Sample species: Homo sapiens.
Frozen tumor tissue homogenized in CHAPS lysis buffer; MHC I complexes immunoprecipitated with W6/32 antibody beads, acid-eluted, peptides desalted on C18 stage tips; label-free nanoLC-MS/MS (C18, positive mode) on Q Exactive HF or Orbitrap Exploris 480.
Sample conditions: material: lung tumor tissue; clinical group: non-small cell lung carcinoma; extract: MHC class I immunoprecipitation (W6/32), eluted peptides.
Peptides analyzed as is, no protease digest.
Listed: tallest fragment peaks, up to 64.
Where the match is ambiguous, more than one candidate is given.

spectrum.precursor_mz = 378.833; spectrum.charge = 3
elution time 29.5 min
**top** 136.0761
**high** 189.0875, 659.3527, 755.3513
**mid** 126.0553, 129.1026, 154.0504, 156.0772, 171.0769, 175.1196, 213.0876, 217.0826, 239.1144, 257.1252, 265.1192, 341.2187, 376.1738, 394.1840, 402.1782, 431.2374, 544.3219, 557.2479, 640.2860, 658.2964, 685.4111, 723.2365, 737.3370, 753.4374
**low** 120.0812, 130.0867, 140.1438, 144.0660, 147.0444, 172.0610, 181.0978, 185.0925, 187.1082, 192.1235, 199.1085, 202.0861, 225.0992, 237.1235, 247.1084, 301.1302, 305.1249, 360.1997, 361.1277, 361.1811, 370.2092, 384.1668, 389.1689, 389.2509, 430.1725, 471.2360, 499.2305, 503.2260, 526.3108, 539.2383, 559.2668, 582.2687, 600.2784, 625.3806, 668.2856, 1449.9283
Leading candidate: SEYPTYHTH
Match confidence: very strong
PTMs: none
Chemical formula: C51H67N13O17
Calculated monoisotopic mass: 1133.4778 Da
Bond coverage: 7 of 8
Species: Homo sapiens
Measured neutral mass: 1133.477 Da
Peak identities:
136.0761: imm Y
189.0875: a2
755.3513: y6
156.0772: y1
658.2964: y5
239.1144: y2-H2O
402.1782: internal TYH
257.1252: y2
217.0826: b2
737.3370: y6-H2O
265.1192: internal TY
557.2479: y4
640.2860: y5-H2O
376.1738: y3-H2O
394.1840: y3
247.1084: internal TY-H2O
301.1302: internal YH
503.2260: internal TYHT
539.2383: y4-H2O
199.1085: internal PT
499.2305: internal PTYH
600.2784: internal PTYHT
181.0978: internal PT-H2O
384.1668: internal TYH-H2O
237.1235: internal TY-CO